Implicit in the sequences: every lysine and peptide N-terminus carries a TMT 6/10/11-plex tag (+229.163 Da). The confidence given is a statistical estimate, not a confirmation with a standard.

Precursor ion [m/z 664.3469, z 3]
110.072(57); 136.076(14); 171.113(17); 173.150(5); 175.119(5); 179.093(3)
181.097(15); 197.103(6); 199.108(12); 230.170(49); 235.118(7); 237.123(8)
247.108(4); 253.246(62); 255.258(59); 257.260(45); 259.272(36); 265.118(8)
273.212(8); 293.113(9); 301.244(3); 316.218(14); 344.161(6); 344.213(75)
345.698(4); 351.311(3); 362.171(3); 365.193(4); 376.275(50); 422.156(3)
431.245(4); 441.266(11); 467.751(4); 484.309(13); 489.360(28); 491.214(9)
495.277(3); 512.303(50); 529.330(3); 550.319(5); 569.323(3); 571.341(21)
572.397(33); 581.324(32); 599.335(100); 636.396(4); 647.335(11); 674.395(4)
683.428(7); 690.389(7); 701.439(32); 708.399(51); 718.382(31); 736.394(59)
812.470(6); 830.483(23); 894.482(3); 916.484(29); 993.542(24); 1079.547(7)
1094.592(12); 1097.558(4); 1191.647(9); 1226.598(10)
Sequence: NPASHPTYEEM[Oxidation]IK (confidence 99%)
Calculated mass: 1990.0236 Da
Precursor mass error: -2.4 ppm
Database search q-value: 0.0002
Neutral mass: 1990.019 Da
Order not fixed by the main ion series: P6-T7
What each peak is: 376.28 y1 +K | 489.36 y2 +I | 636.40 y3 +M[Oxidation] | 894.48 y5 +EE | 344.21 b1 +N | 441.27 b2 +P | 512.30 b3 +A | 599.34 b4 +S | 736.39 b5 +H | 467.75 b7++ +PT | 1097.56 b8 +Y | 1226.60 b9 +E | 572.40 y3-CH4SO | 701.44 y4-CH4SO | 830.48 y5-CH4SO | 993.54 y6-CH4SO | 1094.59 y7-CH4SO | 1191.65 y8-CH4SO | 495.28 b3-NH3 | 581.32 b4-H2O | 718.38 b5-H2O | 916.48 b7-H2O | 1079.55 b8-H2O | 316.22 a1 | 484.31 a3 | 571.34 a4 | 708.40 a5 | 171.11 int PT-CO | 181.10 int PT-H2O | 199.11 int PT | 235.12 int HP | 237.12 int TY-CO | 247.11 int TY-H2O | 265.12 int TY | 293.11 int YE | 344.16 int PTY-H2O | 362.17 int PTY | 422.16 int YEE | 491.21 int PTYE | 110.07 imm(H) | 136.08 imm(Y) | 230.17 cleaved tag

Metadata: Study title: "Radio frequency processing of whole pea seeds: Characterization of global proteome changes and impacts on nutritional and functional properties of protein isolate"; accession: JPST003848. Organism: Lathyrus oleraceus subsp. oleraceus. Enzymatic digestion was performed using trypsin. Instrument: Q Exactive.